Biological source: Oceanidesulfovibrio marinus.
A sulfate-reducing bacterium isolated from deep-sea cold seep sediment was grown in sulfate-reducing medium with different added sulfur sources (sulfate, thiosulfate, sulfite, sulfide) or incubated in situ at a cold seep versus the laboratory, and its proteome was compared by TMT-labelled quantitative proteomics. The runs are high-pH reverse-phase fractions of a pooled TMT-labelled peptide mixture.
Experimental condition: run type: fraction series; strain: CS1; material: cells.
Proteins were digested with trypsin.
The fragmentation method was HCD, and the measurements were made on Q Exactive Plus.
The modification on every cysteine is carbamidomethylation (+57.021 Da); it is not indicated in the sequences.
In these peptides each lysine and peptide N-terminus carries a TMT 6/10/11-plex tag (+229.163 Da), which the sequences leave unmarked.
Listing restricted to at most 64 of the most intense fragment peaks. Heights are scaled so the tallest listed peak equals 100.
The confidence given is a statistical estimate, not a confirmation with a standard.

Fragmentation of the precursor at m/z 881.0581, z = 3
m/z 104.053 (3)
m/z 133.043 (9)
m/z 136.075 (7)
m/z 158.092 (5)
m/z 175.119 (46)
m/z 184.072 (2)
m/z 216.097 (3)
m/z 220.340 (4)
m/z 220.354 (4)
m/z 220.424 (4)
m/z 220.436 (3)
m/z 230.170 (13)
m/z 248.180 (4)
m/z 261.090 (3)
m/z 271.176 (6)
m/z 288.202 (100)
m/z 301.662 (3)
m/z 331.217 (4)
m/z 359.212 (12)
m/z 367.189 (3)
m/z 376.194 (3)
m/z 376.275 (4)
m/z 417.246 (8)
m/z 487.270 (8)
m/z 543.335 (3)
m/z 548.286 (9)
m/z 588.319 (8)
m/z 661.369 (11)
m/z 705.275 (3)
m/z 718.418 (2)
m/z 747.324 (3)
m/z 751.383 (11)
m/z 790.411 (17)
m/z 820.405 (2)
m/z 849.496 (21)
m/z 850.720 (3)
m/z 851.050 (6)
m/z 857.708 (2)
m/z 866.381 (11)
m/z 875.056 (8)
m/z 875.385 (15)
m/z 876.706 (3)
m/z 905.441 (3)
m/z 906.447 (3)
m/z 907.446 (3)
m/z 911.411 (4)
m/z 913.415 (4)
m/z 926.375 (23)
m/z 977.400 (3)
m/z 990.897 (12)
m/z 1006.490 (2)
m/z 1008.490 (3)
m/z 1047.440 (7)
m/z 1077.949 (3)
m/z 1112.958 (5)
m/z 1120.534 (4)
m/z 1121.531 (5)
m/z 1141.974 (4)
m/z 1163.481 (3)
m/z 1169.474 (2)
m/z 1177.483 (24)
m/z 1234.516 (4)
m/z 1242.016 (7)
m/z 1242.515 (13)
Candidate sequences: unknown